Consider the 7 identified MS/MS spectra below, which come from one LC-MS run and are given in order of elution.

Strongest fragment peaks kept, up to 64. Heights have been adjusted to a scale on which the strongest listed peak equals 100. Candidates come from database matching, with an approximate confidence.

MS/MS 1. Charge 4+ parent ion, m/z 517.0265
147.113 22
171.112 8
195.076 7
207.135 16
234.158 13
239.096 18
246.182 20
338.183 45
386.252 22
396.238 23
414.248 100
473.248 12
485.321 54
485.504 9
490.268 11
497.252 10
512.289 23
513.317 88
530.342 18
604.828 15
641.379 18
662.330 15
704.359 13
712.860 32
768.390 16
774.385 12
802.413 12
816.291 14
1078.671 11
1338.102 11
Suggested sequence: RLGSVQTDNTDRPIHEVK (0.90)
Modified residues: none; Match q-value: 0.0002
Annotated peaks: 147.113 (y1), 171.112 (LG internal), 246.182 (y2), 386.252 (a4), 396.238 (b4-18), 414.248 (b4), 485.321 (a5), 512.289 (y4), 513.317 (b5), 604.828 (y10^2+), 641.379 (b6), 662.330 (y11^2+), 704.359 (y12-17^2+), 712.860 (y12^2+), 768.390 (b14-18^2+)

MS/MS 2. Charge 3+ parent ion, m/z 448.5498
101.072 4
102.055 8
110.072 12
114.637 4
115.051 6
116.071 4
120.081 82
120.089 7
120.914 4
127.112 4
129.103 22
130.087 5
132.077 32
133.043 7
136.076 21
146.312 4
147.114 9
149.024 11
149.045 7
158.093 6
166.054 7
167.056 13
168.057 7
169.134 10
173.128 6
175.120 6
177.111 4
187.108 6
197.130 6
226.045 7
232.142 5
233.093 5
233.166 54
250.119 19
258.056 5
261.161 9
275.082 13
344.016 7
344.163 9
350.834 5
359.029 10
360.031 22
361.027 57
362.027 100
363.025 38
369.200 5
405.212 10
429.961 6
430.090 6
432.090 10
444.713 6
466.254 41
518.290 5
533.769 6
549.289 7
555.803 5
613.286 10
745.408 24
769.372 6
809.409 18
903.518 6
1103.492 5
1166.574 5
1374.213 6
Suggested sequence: FINC[Carbamidomethyl]PVM[Oxidation]PHGR (0.99)
Modified residues: carbamidomethylation on C4 and oxidation on M7; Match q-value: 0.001
Annotated peaks: 110.072 (H immonium), 120.081 (F immonium), 133.043 (C(cam) immonium), 158.093 (y1-17), 175.120 (y1), 232.142 (y2), 233.166 (a2), 261.161 (b2), 344.163 (PVM[Oxidation] internal), 369.200 (y3), 405.212 (y7^2+), 466.254 (y4), 549.289 (y5-64), 613.286 (y5), 745.408 (y7-64), 809.409 (y7)

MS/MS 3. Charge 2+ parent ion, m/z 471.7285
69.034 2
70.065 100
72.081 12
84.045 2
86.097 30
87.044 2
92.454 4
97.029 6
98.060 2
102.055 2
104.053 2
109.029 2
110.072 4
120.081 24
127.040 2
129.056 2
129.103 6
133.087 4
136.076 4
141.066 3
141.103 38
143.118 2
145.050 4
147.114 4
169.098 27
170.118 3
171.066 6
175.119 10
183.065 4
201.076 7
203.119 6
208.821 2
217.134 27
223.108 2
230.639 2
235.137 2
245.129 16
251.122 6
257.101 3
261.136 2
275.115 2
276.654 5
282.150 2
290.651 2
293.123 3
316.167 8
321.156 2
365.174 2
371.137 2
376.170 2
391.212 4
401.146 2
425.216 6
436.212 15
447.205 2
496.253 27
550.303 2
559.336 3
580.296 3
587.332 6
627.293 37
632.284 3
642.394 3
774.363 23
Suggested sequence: APFMASYR (0.99)
Modified residues: none; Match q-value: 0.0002
Annotated peaks: 70.065 (P immonium), 104.053 (M immonium), 120.081 (F immonium), 136.076 (Y immonium), 141.103 (a2), 169.098 (b2), 175.119 (y1), 217.134 (PF-28 internal), 245.129 (PF internal), 316.167 (b3), 321.156 (y2-17), 376.170 (PFM internal), 425.216 (y3), 436.212 (y7^2+), 447.205 (b4), 496.253 (y4), 627.293 (y5), 774.363 (y6)

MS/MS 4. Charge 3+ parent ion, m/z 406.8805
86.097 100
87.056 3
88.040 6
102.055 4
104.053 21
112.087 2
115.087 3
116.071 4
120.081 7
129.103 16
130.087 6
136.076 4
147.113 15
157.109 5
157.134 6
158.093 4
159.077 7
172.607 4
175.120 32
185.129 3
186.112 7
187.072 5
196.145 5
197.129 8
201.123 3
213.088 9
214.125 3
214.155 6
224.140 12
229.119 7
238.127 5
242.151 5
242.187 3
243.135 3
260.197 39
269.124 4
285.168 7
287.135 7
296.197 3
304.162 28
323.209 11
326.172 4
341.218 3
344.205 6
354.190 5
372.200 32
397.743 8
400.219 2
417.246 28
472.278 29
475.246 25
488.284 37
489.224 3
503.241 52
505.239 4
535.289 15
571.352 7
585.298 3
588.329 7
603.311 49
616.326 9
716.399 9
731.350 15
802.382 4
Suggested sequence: RQSMLDAIER (0.99)
Modified residues: none; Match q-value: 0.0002
Annotated peaks: 86.097 (L/I immonium), 88.040 (D immonium), 102.055 (E immonium), 104.053 (M immonium), 112.087 (R-17 immonium), 157.109 (y1-18), 157.134 (AI-28 internal), 158.093 (y1-17), 159.077 (DA-28 internal), 175.120 (y1), 185.129 (AI internal), 187.072 (DA internal), 201.123 (LD-28 internal), 229.119 (LD internal), 243.135 (IE internal), 285.168 (b2), 287.135 (y2-17), 304.162 (y2), 344.205 (a3), 354.190 (b3-18), 372.200 (b3), 400.219 (y3-17), 417.246 (y3), 475.246 (a4), 488.284 (y4), 503.241 (b4), 585.298 (y5-18), 588.329 (a5), 603.311 (y5), 616.326 (b5), 716.399 (y6), 731.350 (b6)

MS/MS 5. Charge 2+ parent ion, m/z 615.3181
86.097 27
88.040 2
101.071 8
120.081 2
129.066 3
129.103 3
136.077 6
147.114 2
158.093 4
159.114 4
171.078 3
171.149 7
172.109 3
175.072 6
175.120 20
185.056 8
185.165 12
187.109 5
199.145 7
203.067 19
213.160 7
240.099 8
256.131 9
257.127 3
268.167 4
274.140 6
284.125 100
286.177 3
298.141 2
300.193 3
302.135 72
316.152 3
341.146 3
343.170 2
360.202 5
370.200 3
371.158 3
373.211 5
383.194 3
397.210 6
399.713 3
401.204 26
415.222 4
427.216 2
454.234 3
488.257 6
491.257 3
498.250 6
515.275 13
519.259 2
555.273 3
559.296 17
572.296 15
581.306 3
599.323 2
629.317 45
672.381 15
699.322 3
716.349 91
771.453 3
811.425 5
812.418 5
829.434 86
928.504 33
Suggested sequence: DSVVLSGGPGWR (0.99)
Modified residues: none; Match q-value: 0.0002
Annotated peaks: 86.097 (L/I immonium), 88.040 (a1), 158.093 (y1-17), 159.114 (SV-28 internal), 171.149 (VV-28 internal), 175.072 (a2), 175.120 (y1), 185.056 (b2-18), 185.165 (VL-28 internal), 187.109 (SV internal), 199.145 (VV internal), 203.067 (b2), 213.160 (VL internal), 268.167 (SVV-18 internal), 274.140 (a3), 284.125 (b3-18), 286.177 (SVV internal), 300.193 (VLS internal), 302.135 (b3), 373.211 (a4), 383.194 (b4-18), 401.204 (b4), 415.222 (y8^2+), 498.250 (y4-17), 515.275 (y4), 555.273 (y5-17), 572.296 (y5), 629.317 (y6), 699.322 (y7-17), 716.349 (y7), 811.425 (y8-18), 812.418 (b9), 829.434 (y8), 928.504 (y9)

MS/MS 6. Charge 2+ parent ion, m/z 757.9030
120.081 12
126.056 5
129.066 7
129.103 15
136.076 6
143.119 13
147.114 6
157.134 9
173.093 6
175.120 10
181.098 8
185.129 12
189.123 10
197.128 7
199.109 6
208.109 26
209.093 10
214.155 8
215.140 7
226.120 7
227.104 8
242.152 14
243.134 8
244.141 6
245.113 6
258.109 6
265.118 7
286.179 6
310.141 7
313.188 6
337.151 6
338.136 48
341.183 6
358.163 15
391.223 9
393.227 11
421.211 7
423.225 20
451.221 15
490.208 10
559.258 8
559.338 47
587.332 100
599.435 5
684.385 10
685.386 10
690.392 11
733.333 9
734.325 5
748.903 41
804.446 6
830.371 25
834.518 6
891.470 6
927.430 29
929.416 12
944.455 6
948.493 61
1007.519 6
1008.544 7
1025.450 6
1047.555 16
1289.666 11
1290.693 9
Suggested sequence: QPELVGSNPTVAFR (0.99)
Modified residues: none; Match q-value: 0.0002
Annotated peaks: 120.081 (F immonium), 175.120 (y1), 208.109 (b2-18), 209.093 (b2-17), 226.120 (b2), 337.151 (b3-18), 338.136 (b3-17), 393.227 (y3), 451.221 (b4-17), 690.392 (y6), 748.903 (p-18^2+), 804.446 (y7), 891.470 (y8), 948.493 (y9), 1047.555 (y10), 1289.666 (y12)

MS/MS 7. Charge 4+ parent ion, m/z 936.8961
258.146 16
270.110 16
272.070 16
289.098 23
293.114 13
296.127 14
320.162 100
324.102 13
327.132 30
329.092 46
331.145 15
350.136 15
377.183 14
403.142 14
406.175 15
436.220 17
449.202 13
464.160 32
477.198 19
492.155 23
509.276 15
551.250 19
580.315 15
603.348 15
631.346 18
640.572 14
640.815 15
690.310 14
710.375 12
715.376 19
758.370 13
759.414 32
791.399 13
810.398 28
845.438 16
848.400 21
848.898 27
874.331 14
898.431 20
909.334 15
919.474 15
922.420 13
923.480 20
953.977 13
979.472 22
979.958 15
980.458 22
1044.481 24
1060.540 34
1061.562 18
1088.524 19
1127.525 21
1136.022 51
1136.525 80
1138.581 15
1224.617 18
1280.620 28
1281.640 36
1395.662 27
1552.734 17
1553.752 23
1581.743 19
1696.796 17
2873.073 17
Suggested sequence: EC[Carbamidomethyl]GYEGVNYC[Carbamidomethyl]QNPSEYVNWDGYHLTEAAYQK (0.90)
Modified residues: carbamidomethylation on C2 and carbamidomethylation on C10; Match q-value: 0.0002
Annotated peaks: 258.146 (y2-17), 272.070 (b2-18), 329.092 (b3-18), 350.136 (GYE internal), 377.183 (VNY internal), 403.142 (C[Carbamidomethyl]QN internal), 449.202 (YEGV internal), 477.198 (PSEY internal), 492.155 (b4-18), 509.276 (y4), 580.315 (y5), 640.815 (y11^2+), 690.310 (PSEYVN internal), 810.398 (y7), 848.400 (y14^2+), 848.898 (y14^2+ 13C), 909.334 (b8), 923.480 (y8), 979.472 (y16^2+), 1060.540 (y9), 1127.525 (y19-17^2+), 1136.022 (y19^2+), 1136.525 (y19^2+ 13C), 1280.620 (y11), 1395.662 (y12), 1581.743 (y13)

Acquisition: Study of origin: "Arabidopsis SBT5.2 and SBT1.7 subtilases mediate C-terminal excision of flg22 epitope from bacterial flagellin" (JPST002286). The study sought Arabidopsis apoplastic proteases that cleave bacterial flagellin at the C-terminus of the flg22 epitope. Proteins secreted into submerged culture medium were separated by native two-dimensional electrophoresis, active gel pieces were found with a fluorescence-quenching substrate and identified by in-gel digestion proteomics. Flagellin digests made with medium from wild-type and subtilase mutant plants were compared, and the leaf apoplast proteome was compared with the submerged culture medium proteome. Conditions of this sample: organism: Arabidopsis thaliana; strain: Columbia; material: submerged culture medium; genotype: wild type; medium: B5 liquid medium with 1% sucrose; extract: Lys-C/trypsin digest. Digestion: trypsin. Instrument used: Q Exactive. Fragmentation used: HCD.